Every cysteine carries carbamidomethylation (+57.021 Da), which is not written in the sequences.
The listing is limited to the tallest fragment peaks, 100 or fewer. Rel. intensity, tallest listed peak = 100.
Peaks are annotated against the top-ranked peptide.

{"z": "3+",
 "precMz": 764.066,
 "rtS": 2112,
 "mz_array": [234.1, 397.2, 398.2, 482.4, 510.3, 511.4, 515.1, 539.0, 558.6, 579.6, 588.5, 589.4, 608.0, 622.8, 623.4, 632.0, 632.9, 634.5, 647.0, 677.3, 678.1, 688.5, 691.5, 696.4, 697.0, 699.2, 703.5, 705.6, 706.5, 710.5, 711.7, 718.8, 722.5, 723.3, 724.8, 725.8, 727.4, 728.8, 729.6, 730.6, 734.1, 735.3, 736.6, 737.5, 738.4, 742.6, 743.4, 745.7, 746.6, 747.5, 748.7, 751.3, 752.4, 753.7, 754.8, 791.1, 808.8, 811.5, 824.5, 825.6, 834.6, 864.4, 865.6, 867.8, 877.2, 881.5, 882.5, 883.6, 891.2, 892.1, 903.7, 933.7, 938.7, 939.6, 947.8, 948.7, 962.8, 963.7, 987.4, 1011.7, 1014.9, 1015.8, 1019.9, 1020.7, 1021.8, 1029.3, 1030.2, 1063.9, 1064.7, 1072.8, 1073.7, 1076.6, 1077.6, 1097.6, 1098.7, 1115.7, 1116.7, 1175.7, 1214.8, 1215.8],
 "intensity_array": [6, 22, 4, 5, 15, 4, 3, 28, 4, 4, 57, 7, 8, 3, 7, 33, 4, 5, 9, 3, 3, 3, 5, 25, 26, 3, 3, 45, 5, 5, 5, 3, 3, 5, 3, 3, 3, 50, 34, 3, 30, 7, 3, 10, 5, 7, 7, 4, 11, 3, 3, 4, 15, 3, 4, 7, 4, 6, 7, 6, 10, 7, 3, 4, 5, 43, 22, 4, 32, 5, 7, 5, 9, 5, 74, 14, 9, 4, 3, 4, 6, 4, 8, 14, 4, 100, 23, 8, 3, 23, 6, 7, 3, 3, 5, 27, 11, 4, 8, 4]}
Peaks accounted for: 234.1 -> y2, 397.2 -> y3, 398.2 -> y3 M+1, 510.3 -> y4, 511.4 -> y4 M+1, 539.0 -> b10++, 588.5 -> b11++, 608.0 -> y11++, 623.4 -> y5, 632.0 -> b12++, 677.3 -> b6, 696.4 -> b13-H2O++, 705.6 -> b13++, 710.5 -> y6, 734.1 -> b14++, 824.5 -> y7, 834.6 -> b16++, 881.5 -> y8, 882.5 -> y8 M+1, 891.2 -> b17++, 938.7 -> b18-H2O++, 947.8 -> b18++, 1029.3 -> b19++, 1072.8 -> b20++, 1076.6 -> b10, 1077.6 -> b10 M+1, 1115.7 -> y10, 1116.7 -> y10 M+1, 1175.7 -> b11, 1214.8 -> y11, 1215.8 -> y11 M+1
Matches:
#1 RPPDNPTNALVSFGNSLLYSK - 99%
Formula: C102H160N28O32
Monoisotopic mass: 2289.1753 Da
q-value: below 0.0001
Residues the ladder does not order: R1-P6, T7-L10

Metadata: Species: Eubacterium limosum. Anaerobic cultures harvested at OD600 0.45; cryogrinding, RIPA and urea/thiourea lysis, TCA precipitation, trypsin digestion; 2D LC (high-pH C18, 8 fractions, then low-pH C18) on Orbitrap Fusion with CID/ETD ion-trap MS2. Conditions of this sample: strain: ATCC 8486; material: cells; medium: defined medium with 50 mM proline betaine; treatment: growth substrate proline betaine. Digestion of the proteins employed trypsin. The data come from Orbitrap Fusion. Fragment m/z values are accurate only to about 0.5.